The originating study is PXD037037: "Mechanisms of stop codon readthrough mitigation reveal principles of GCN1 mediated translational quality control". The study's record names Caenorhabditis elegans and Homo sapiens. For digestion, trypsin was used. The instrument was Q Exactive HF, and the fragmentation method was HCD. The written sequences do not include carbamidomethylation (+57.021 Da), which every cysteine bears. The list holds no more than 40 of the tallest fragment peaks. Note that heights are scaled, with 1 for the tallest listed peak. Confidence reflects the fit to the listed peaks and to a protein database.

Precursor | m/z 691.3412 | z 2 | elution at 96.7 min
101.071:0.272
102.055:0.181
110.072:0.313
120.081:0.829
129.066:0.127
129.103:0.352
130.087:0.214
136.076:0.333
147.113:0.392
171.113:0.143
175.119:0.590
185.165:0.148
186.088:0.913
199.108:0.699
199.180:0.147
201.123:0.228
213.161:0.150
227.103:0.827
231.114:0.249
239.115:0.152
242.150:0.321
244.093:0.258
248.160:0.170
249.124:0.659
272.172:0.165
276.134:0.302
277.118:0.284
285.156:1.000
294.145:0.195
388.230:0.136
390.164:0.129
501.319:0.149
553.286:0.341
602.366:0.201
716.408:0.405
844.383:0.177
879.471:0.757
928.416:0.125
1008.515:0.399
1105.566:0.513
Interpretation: EFPEYNTINVR, probability 99%
Calculated monoisotopic mass: 1380.6674 Da
Precursor error: +0.3 ppm
Matched intensity: 53%
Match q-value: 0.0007
Organism: Caenorhabditis elegans
Order taken from the database: E1-F2, N9-V10
Interpreted peaks: immonium F 120.081; int PE 227.103; y7 879.471; int PE-CO 199.108; a2 249.124; y1 175.119; y9 1105.566; y6 716.408; y8 1008.515; y9++ 553.286; immonium Y 136.076; b2 277.118; y5 602.366; a1 102.055; y4 501.319; y3 388.230; int PEY 390.164